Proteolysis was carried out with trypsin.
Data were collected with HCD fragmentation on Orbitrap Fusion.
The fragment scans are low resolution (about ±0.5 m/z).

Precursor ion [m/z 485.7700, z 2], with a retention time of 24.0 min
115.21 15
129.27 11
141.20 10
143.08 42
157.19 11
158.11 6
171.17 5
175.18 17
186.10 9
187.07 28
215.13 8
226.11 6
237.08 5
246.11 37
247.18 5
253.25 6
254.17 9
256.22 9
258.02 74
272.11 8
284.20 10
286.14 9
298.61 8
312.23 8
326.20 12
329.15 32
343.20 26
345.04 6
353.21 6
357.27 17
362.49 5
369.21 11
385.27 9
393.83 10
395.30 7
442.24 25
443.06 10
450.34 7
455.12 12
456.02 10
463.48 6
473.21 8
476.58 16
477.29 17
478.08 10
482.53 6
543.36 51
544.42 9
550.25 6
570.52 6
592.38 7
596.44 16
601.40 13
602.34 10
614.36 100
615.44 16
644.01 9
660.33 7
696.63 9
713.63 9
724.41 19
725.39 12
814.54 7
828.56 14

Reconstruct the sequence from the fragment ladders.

Precursor record: m/z 485.7700 | charge 2+ | neutral mass 969.525 Da.

y ions, from the C-terminus, starting at water plus a proton (19.018):
y1 175.18: +156.16 = R
y2 246.11: +70.93 = A
y3 343.20: +97.09 = P
y4 442.24: +99.04 = V
y5 543.36: +101.12 = T
y6 614.36: +71.00 = A
y8 828.56: +214.20 = a gap that fits D + V, or L/I + T (order open)
From: last y ion; to: whole peptide (MH+); difference: 141.97 = perhaps A + A

b ladder from the N-terminus, baseline proton = 1.007:
b2 143.08: +142.07 = perhaps A + A
b3 258.02: +114.94 = D

b 258.02 plus y 614.36 differs from the neutral mass plus two protons by 99.16 = V

Result: {142.07}DVATVPAR, incomplete where a mass is shown.

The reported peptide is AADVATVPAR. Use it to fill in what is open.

142.07 Da is AA, whose residues add up to 142.074.
The whole peptide comes to 969.524 Da, against 969.525 measured.

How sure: 0.99
Fragment assignments: b2 at 143.08; y1-H2O at 157.19; y1 at 175.18; y2 at 246.11; b3 at 258.02; y5²⁺ at 272.11; y3-NH3 at 326.20; a4 at 329.15; y3 at 343.20; b4 or y7²⁺ at 357.27; y4 at 442.24; y4 isotope at 443.06; y9²⁺ at 450.34; y5 at 543.36; y5 isotope at 544.42; y6 at 614.36; y6 isotope at 615.44; y8 at 828.56